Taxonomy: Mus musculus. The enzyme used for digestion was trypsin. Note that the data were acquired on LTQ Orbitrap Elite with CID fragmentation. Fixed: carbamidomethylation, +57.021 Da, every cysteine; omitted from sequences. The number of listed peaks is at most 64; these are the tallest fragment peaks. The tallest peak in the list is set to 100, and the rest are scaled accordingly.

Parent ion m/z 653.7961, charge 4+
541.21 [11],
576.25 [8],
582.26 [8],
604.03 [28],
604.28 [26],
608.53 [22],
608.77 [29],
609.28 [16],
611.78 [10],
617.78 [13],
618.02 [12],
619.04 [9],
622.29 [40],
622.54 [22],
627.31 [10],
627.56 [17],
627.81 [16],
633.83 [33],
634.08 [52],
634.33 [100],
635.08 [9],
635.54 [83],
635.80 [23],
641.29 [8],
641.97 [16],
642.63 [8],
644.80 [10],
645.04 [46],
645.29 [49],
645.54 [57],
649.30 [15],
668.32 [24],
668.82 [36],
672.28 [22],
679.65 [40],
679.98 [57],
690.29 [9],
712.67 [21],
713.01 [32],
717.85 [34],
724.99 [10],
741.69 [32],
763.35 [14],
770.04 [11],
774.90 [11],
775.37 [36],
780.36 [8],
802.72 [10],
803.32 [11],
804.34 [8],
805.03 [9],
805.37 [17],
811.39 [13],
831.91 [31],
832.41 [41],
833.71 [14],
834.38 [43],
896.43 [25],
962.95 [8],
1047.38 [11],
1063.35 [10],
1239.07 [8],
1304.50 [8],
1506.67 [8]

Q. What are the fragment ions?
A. 611.78 (y10++) | 668.32 (y11++) | 717.85 (y12++) | 831.91 (y14++) | 896.43 (y15++) | 679.65 (y17+++) | 712.67 (y18+++) | 741.69 (y19+++) | 775.37 (y20+++) | 576.25 (b5) | 690.29 (b6) | 622.29 (b16+++) | 672.28 (b6-H2O) | 803.32 (b7-H2O) | 1047.38 (b9-H2O) | 649.30 (precursor-H2O++++) | 668.82 (y11++ isotope) | 679.98 (y17+++ isotope) | 713.01 (y18+++ isotope) | 832.41 (y14++ isotope)

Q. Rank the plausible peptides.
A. QCTSVNMEDLVIAHHEMGHIQY, 90%

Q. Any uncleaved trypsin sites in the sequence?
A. No, none.

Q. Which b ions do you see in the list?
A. b5, b6 and b16.

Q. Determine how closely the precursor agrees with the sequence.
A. The calculated m/z is 653.7977, so the error is -2.5 ppm.

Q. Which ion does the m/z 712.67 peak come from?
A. m/z: 712.67 | Ion: y18+++ | Description: the last 18 residues (VNMEDLVIAHHEMGHIQY), charge 3+